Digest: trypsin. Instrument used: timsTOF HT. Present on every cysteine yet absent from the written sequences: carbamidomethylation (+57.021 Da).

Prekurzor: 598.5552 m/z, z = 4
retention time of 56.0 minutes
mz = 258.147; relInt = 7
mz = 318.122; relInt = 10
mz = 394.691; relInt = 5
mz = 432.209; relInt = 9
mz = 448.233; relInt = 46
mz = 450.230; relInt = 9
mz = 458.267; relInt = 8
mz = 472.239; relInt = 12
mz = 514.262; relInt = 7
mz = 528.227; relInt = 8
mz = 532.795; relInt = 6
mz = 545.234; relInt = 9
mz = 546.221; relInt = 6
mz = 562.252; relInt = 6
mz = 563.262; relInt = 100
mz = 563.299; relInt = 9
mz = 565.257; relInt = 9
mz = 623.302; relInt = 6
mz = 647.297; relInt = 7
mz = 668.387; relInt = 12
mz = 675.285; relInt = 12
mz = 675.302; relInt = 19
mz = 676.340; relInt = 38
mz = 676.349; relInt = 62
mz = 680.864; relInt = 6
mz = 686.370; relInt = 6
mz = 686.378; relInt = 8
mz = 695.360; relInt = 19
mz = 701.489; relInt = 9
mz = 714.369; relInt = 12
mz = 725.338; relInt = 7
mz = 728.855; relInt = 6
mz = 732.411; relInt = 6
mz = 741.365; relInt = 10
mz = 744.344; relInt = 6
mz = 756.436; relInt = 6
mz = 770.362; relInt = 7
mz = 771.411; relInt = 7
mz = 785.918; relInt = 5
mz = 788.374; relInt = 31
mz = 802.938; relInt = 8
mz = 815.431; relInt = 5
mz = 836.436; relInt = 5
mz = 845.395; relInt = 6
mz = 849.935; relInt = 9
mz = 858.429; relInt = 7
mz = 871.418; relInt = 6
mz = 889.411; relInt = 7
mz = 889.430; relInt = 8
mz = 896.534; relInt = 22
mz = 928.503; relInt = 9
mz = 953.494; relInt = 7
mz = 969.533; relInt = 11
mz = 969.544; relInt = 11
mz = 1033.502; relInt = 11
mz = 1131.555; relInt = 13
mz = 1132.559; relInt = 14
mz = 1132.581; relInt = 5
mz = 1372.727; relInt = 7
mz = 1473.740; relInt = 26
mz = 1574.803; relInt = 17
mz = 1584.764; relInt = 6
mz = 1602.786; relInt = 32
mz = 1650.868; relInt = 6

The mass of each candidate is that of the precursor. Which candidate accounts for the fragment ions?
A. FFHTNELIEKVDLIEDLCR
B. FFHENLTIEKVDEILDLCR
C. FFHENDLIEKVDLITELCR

Choice B (FFHENLTIEKVDEILDLCR). Looking at matched b and y ions, we get 11 for A, 16 for B and 4 for C.

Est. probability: 0.99
Ions assigned: 563.26 y(4); 676.35 y(5); 448.23 y(3); 1602.79 b(13); 788.37 b(6); 1473.74 b(12); 695.36 y(11)^2; 1132.56 y(9); 1131.56 b(9); 472.24 internal EKVD; 675.29 b(5); 1033.50 y(8); 318.12 y(2)-NH3; 432.21 b(3); 849.94 b(14)-NH3^2; 258.15 internal EK; 770.36 b(6)-H2O; 771.41 y(6)-H2O; 858.43 b(14)^2; 889.41 b(7); 647.30 a(5); 1584.76 b(13)-H2O; 686.37 b(17)^3; 728.86 b(12)-NH3^2; 871.42 b(7)-H2O; 394.69 b(6)^2